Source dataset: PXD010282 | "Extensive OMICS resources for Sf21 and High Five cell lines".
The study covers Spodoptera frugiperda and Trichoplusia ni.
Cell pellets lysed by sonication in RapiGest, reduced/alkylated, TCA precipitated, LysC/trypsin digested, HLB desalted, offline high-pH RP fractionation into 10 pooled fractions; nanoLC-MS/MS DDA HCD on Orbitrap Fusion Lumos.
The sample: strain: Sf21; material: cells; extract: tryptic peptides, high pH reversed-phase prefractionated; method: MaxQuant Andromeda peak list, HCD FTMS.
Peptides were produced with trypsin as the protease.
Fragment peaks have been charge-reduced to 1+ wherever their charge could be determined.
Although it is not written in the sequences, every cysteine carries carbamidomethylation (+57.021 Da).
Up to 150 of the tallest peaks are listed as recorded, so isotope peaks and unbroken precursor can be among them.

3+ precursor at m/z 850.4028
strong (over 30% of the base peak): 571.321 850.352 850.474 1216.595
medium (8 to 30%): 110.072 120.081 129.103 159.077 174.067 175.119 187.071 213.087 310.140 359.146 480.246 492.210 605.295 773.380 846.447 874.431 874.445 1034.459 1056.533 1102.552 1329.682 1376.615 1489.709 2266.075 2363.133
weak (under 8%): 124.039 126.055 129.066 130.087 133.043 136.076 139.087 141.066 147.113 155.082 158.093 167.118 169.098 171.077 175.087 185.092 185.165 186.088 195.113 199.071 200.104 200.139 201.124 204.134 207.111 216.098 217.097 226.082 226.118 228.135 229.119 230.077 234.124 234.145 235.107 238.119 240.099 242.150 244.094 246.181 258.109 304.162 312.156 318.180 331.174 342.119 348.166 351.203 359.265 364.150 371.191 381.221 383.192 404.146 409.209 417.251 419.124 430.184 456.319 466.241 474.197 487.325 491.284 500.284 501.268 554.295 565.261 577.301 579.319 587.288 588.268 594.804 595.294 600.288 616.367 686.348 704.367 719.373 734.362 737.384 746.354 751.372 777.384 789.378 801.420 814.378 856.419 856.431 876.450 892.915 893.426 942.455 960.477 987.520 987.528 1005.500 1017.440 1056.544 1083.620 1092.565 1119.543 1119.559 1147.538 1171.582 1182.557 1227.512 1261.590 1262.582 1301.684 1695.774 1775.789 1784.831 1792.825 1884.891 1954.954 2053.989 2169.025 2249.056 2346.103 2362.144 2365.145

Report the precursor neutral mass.
Neutral mass: 2548.187 Da; formula: (m/z − 1.00728) × 3.

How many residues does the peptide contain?
Peptide length = 24 residues.

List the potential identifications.
- GEPPDVAVGTHIDNLCTSDPAVER - 99%

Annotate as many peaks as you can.
110.072 immonium H, 133.043 immonium C(cam), 158.093 y1-17, 159.077 a2, 167.118 internal PP-28, 169.098 internal PA, 175.119 y1, 185.092 internal PD-28, 187.071 b2, 195.113 internal PP, 200.139 internal NL-28, 201.124 internal ID-28, 213.087 internal PD, 228.135 internal NL, 229.119 internal ID, 230.077 internal DN, 304.162 y2, 310.140 internal PPD, 312.156 internal PDV, 383.192 internal PDVA, 409.209 internal PPDV, 480.246 internal PPDVA, 554.295 y5-17, 571.321 y5, 579.319 internal PPDVAV, 686.348 y6, 773.380 y7, 856.419 y8-18, 874.431 y8, 892.915 y16(2+), 942.455 y17(2+), 1017.440 y9-17, 1034.459 y9, 1147.538 y10, 1261.590 y11, 1262.582 y11+i, 1376.615 y12, 1489.709 y13, 1784.831 y16, 2053.989 y19, 2169.025 y20, 2249.056 y21-17, 2266.075 y21, 2346.103 y22-17, 2363.133 y22

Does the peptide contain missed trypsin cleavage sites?
Missed sites: 0.

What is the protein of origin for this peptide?
AN1-type zinc finger protein 2A (LOC118271143, A0A9R0D753, Spodoptera frugiperda), residues 69 to 92 (shared; other genes: 1).

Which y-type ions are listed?
y1, y2, y5, y6, y7, y8, y9, y10, y11, y12, y13, y16, y17, y19, y20, y21 and y22.

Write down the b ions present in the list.
b2.